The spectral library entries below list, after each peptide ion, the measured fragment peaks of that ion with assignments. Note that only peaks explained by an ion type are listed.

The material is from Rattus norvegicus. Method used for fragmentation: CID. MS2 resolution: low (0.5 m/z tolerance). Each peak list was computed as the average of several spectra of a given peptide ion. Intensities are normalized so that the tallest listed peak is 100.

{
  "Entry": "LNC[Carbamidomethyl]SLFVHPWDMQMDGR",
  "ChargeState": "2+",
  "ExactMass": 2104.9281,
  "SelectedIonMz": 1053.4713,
  "peaks": [[737.30, 33, "y6"], [738.40, 9, "y6 isotope"], [817.20, 6, "b7-NH3"], [940.10, 10, "y15++"], [943.50, 9, "a8"], [954.50, 12, "b8-NH3"], [955.60, 5, "b8-NH3 isotope"], [971.50, 49, "b8"], [972.40, 22, "b8 isotope"], [997.10, 4, "y16++"], [1038.40, 8, "y8"], [1040.50, 4, "a9"], [1117.50, 3, "y9-H2O"], [1135.40, 100, "y9"], [1136.40, 49, "y9 isotope"], [1254.40, 11, "y10-H2O or b10"], [1272.50, 71, "y10"], [1273.50, 39, "y10 isotope"], [1369.60, 20, "b11"], [1370.50, 10, "b11 isotope"], [1371.50, 19, "y11"], [1372.50, 11, "y11 isotope"], [1518.60, 11, "y12"], [1874.70, 15, "b15"], [1875.70, 15, "b15 isotope"]]
}
Confidence: 0.99

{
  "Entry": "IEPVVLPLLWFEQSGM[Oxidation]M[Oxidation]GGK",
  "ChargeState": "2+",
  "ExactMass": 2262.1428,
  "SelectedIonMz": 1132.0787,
  "peaks": [[538.40, 8, "b5"], [612.40, 17, "y6"], [651.40, 29, "b6"], [652.40, 10, "b6 isotope"], [699.30, 14, "y7"], [827.30, 10, "y8"], [956.40, 20, "y9"], [974.60, 21, "b9"], [975.70, 15, "b9 isotope"], [1011.20, 90, "y18++"], [1103.60, 30, "y10"], [1104.50, 18, "y10 isotope"], [1160.60, 7, "b10"], [1289.60, 46, "y11"], [1290.60, 22, "y11 isotope"], [1307.90, 11, "b11"], [1308.90, 7, "b11 isotope"], [1436.80, 9, "b12"], [1437.90, 8, "b12 isotope"], [1612.80, 100, "y14"], [1613.80, 69, "y14 isotope"], [1725.90, 24, "y15"], [1726.80, 17, "y15 isotope"]]
}
Confidence: 0.99

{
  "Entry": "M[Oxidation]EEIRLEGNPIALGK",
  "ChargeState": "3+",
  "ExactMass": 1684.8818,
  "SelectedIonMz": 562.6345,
  "peaks": [[259.10, 7, "b2-H2O"], [277.10, 7, "b2"], [299.80, 19, "y6++"], [388.30, 10, "y4"], [406.20, 11, "b3"], [459.40, 23, "b7++"], [487.90, 5, "b8++"], [519.30, 5, "b4"], [535.80, 49, "b9-H2O++"], [544.70, 29, "b9++"], [584.60, 28, "y11++ or b10-H2O++"], [598.40, 35, "y6"], [599.40, 11, "y6 isotope"], [641.20, 66, "y12++ or b11-H2O++"], [685.60, 7, "b12++"], [705.70, 100, "y13++"], [712.50, 4, "y7"], [769.70, 30, "y8 or y14++"]]
}
Confidence: 0.99

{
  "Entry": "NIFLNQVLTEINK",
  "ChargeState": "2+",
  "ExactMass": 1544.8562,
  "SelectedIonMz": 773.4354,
  "peaks": [[228.20, 6, "b2"], [261.10, 14, "y2"], [374.30, 22, "y3"], [375.30, 35, "b3"], [485.30, 6, "y4-H2O"], [486.20, 8, "y4-NH3"], [503.40, 39, "y4"], [602.20, 9, "b5"], [604.30, 80, "y5"], [605.30, 17, "y5 isotope"], [659.80, 63, "y11++"], [700.40, 7, "y6-NH3"], [713.40, 13, "b6-NH3"], [717.30, 60, "y6"], [730.40, 16, "b6"], [812.30, 24, "b7-NH3"], [813.30, 9, "b7-NH3 isotope"], [816.50, 31, "y7"], [817.50, 12, "y7 isotope"], [829.40, 25, "b7"], [830.40, 9, "b7 isotope"], [942.40, 40, "b8"], [943.60, 15, "b8 isotope"], [944.50, 23, "y8"], [945.50, 7, "y8 isotope"], [1026.50, 15, "b9-NH3"], [1027.50, 9, "b9-NH3 isotope"], [1040.50, 7, "y9-H2O"], [1043.60, 22, "b9"], [1044.40, 9, "b9 isotope"], [1058.60, 68, "y9"], [1059.50, 26, "y9 isotope"], [1155.50, 18, "b10-NH3"], [1171.60, 41, "y10"], [1172.50, 41, "b10"], [1173.50, 9, "b10 isotope"], [1268.60, 17, "b11-NH3"], [1285.60, 44, "b11"], [1286.50, 21, "b11 isotope"], [1318.70, 100, "y11"], [1319.60, 54, "y11 isotope"]]
}
Confidence: 0.99